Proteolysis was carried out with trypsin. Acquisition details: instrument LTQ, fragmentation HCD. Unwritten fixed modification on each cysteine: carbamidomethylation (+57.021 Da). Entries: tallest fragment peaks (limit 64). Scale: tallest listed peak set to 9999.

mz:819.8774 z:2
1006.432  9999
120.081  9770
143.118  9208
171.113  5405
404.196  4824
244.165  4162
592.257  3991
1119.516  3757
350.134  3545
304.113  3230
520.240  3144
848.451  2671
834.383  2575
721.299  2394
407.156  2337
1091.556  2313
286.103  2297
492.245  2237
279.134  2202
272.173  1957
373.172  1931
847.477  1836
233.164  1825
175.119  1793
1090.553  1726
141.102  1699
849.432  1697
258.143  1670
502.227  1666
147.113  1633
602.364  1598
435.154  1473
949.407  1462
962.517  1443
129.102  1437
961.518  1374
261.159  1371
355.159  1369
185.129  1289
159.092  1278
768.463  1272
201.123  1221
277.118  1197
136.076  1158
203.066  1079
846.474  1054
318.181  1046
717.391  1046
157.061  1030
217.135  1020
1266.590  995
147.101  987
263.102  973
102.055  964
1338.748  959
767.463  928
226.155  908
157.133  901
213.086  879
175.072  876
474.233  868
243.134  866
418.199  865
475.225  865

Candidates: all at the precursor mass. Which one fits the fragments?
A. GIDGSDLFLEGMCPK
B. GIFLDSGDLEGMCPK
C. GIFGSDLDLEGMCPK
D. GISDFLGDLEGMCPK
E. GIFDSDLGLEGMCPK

D, namely GISDFLGDLEGMCPK. The matched b and y ions number 7 for A, 10 for B, 9 for C, 14 for D and 10 for E.

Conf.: 99%
Annotation:
ion	m/z
imm(E)	102.055
imm(F)	120.081
y1-H2O+	129.102
a2+	143.118
y1+	147.113
b2+	171.113
SD-CO internal	175.072
IS internal	201.123
SD internal	203.066
y2-H2O+	226.155
FL-CO internal	233.164
LE internal	243.134
y2+	244.165
b3+	258.143
FL internal	261.159
DF internal	263.102
FLG internal	318.181
SDF internal	350.134
b4-H2O+	355.159
b4+	373.172
y3+	404.196
a5+	492.245
b5-H2O+	502.227
b5+	520.240
y5+	592.257
y6+	721.299
y7+	834.383
y8+	949.407
y9+	1006.432
y10+	1119.516
y11+	1266.590